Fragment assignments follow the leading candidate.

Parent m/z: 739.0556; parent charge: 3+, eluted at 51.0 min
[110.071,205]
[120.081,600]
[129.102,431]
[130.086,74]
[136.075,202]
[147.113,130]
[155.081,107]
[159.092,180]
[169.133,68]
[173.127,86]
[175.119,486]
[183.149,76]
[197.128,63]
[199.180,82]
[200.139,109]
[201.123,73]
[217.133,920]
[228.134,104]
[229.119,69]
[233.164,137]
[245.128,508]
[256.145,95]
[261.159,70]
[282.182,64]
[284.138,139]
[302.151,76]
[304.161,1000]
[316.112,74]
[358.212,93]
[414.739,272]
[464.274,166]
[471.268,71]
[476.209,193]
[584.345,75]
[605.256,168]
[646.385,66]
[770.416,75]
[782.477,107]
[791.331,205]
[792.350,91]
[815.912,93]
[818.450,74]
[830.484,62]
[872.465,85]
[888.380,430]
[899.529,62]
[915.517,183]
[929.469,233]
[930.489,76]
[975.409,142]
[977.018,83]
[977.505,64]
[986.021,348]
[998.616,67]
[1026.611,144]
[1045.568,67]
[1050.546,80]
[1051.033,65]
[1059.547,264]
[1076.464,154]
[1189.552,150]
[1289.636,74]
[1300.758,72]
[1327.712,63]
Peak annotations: {"imm(F)": 120.081, "imm(W)": 159.092, "IS-CO internal": 173.127, "y1": 175.119, "LN-CO internal": 200.139, "IS internal": 201.123, "a2": 217.133, "LN internal": 228.134, "FL-CO internal": 233.164, "b2": 245.128, "PW-CO internal": 256.145, "FL internal": 261.159, "PW internal": 284.138, "y2": 304.161, "b3": 358.212, "b7²⁺": 414.739, "b8²⁺": 464.274, "NISR internal": 471.268, "y4": 476.209, "y5": 605.256, "y6": 791.331, "y14²⁺": 815.912, "y15²⁺": 872.465, "y7": 888.380, "y16²⁺": 929.469, "y8": 975.409, "y17-H2O²⁺": 977.018, "y17-NH3²⁺": 977.505, "y17²⁺": 986.021, "a9": 998.616, "b9": 1026.611, "y18-H2O²⁺": 1050.546, "y18-NH3²⁺": 1051.033, "y18²⁺": 1059.547, "y9": 1076.464, "y10": 1189.552}
Top hit: PFLNISRVVLTSPWEGDER, 99%
Molecular formula: C100H155N27O30
Theoretical neutral mass: 2214.1433 Da
Intensity explained: 74%
Observed mass: 2214.145 Da

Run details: The sample: run type: standard. Fragmentation: HCD. These are synthetic peptides, not a digest.